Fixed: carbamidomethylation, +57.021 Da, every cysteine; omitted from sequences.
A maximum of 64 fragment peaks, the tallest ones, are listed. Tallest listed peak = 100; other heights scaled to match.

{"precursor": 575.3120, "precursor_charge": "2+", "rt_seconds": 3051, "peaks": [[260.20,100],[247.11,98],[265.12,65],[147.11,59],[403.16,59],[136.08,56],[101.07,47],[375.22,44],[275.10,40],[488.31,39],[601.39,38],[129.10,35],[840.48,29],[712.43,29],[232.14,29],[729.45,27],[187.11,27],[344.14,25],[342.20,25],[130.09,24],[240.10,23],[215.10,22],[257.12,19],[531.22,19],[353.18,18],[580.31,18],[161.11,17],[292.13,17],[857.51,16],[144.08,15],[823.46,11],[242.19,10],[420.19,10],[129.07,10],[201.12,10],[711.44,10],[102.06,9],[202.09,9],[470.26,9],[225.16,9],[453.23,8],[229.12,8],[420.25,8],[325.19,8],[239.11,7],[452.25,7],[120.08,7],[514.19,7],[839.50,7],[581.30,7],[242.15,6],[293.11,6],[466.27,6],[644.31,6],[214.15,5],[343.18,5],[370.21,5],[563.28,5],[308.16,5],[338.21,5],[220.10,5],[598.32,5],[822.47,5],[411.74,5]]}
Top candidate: EYQQIVELK [55%]; YEQQIVELK [20%]
Two adjacent residues could be the other way round.
Precursor neutral mass: 1148.609 Da
Fragment assignments under the best match: y2 (260.20), a2 (265.12), y1 (147.11), b3-H2O (403.16), immonium Y (136.08), immonium Q (101.07), b2-H2O (275.10), y4 (488.31), y5 (601.39), y1-H2O (129.10), y7-NH3 (840.48), y6-NH3 (712.43), y6 (729.45), int IVE (342.20), y1-NH3 (130.09), int QQ (257.12), b4-H2O (531.22), int YQ (292.13), y7 (857.51), y2-H2O (242.19), int YQQ (420.19), int VE-CO (201.12), y6-H2O (711.44), a1 (102.06), int QIVE (470.26), int VE (229.12), y7-H2O++ (420.25), y7-H2O (839.50), int QI (242.15), b2 (293.11), b5-H2O (644.31), int QI-CO (214.15), int QQI (370.21)

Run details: Sample organism: Homo sapiens. Conditions of this sample: material: skin epidermis. Proteolysis: trypsin. Mass spectrometer Q Exactive, fragmentation HCD.